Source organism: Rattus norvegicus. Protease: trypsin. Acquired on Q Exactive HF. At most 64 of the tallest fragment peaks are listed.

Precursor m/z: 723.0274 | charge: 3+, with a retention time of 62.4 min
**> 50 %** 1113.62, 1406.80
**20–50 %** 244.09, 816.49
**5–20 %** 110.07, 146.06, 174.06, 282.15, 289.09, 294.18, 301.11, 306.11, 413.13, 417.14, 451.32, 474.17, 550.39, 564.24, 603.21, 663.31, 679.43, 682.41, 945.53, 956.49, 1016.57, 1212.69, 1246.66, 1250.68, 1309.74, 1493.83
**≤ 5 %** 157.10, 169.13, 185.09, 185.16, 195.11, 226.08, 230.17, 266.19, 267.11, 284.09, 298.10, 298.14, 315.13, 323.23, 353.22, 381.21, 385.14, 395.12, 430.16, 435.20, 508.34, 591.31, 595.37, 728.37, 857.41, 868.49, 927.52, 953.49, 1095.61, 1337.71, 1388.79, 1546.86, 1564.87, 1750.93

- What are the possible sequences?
  #1 (ac)-MDQGEASPPVPAEHEVK(tmtpro) | very high, 99%

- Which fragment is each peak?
  y1 +K(tmtpro) (451.32) | y2 +V (550.39) | y3 +E (679.43) | y4 +H (816.49) | y5 +E (945.53) | y6 +A (1016.57) | y7 +P (1113.62) | y8 +V (1212.69) | y9 +P (1309.74) | y10 +P (1406.80) | y11 +S (1493.83) | y12 +A (1564.87) | y14 +GE (1750.93) | b1 +(ac)-M (174.06) | b2 +D (289.09) | b3 +Q (417.14) | b4 +G (474.17) | b5 +E (603.21) | y5-H2O (927.52) | y7-H2O (1095.61) | y10-H2O (1388.79) | y12-H2O (1546.86) | a1 (146.06) | SP-CO internal (157.10) | SP internal (185.09) | PP internal (195.11) | DQ internal (244.09) | EH internal (267.11) | SPP internal (282.15) | PPV internal (294.18) | PAE internal (298.14) | DQG internal (301.11) | QGE internal (315.13) | SPPV internal (381.21) | DQGE internal (430.16) | PAEH internal (435.20) | PAEHE internal (564.24) | PPVPAE internal (591.31) | PAEHEV internal (663.31) | imm H (110.07)